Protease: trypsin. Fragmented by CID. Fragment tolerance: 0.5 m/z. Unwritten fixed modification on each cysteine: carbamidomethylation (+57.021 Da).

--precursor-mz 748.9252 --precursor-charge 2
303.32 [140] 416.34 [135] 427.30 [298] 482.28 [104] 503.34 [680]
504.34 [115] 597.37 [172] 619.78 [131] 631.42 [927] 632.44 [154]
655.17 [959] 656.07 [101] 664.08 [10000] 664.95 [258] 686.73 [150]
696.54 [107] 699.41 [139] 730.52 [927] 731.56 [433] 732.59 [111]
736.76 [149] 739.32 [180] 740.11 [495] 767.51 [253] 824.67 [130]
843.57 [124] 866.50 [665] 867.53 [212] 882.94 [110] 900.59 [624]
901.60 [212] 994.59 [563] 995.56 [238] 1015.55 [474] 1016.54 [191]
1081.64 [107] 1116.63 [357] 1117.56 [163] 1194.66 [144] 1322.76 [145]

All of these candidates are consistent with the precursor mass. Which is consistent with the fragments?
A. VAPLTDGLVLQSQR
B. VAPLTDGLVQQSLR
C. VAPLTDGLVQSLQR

C: VAPLTDGLVQSLQR. The b and y ion matches total 15 for A, 15 for B and 19 for C.

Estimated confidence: 99%
Matched peaks:
| m/z | ion |
|---|---|
| 664.08 | y12++ |
| 655.17 | y12-H2O++ |
| 631.42 | y5 |
| 730.52 | y6 |
| 503.34 | y4 |
| 866.50 | b9 |
| 900.59 | y8 |
| 994.59 | b10 |
| 740.11 | prec-H2O++ |
| 1015.55 | y9 |
| 731.56 | y6 M+1 |
| 1116.63 | y10 |
| 767.51 | b8 |
| 995.56 | b10 M+1 |
| 901.60 | y8 M+1 |
| 867.53 | b9 M+1 |
| 1016.54 | y9 M+1 |
| 597.37 | b6 |
| 1117.56 | y10 M+1 |
| 632.44 | y5 M+1 |
| 1322.76 | b13 |
| 416.34 | y3 |
| 504.34 | y4 M+1 |
| 1081.64 | b11 |